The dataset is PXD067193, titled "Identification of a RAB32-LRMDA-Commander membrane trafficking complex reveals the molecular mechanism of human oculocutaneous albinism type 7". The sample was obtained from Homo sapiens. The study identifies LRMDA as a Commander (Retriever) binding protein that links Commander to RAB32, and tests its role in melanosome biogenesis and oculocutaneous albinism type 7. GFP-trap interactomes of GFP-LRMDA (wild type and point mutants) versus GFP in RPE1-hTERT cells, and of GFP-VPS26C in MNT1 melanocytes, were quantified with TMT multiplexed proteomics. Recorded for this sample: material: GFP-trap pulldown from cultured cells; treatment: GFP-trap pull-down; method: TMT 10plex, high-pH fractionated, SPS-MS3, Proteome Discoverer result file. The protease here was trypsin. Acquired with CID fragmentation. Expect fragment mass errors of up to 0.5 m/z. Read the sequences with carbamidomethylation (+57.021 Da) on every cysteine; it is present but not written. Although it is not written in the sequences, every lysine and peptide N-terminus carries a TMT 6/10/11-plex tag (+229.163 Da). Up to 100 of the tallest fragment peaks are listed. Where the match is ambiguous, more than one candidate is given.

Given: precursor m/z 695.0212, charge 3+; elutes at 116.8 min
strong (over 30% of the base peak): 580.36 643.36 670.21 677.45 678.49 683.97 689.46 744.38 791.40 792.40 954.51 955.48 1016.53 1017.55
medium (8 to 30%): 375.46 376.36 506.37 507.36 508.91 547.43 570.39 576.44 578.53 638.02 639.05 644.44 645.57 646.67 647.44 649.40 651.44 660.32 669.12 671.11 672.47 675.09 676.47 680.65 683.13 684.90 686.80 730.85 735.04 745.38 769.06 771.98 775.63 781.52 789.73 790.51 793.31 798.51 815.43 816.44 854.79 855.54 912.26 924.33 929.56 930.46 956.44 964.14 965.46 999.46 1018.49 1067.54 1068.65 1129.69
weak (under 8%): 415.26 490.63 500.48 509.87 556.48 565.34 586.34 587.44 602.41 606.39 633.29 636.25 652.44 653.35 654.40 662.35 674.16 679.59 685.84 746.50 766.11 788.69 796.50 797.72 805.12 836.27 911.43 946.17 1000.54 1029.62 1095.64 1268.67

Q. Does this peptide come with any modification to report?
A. None.

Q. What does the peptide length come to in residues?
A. Number of residues: 16.

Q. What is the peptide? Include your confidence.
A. VAFEDYISNATHMLSR (99%)

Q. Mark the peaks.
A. 954.51 (b(6)), 791.40 (b(5)), 1016.53 (y(9)), 955.48 (b(6) M+1), 744.38 (y(6)), 792.40 (b(5) M+1), 1017.55 (y(9) M+1), 643.36 (y(5)), 670.21 (b(10)++), 929.56 (y(8)), 508.91 (y(9)++), 506.37 (y(4)), 1067.54 (b(7)), 815.43 (y(7)), 1068.65 (b(7) M+1), 676.47 (b(4)), 789.73 (b(12)++), 745.38 (y(6) M+1), 999.46 (y(9)-NH3), 644.44 (y(5) M+1), 930.46 (y(8) M+1), 547.43 (b(3)), 816.44 (y(7) M+1), 769.06 (y(13)++), 1129.69 (y(10)), 1268.67 (b(9)), 1000.54 (y(9)-NH3 M+1), 565.34 (y(10)++)

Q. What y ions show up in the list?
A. y4, y5, y6, y7, y8, y9, y10 and y13.

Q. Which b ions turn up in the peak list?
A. b3, b4, b5, b6, b7, b9, b10 and b12.

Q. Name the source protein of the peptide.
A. Triple functional domain protein (TRIO, O75962), residues 218 to 233.

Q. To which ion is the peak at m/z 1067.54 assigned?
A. The ion b(7) accounts for m/z 1067.54: the first 7 residues (VAFEDYI), charge 1+.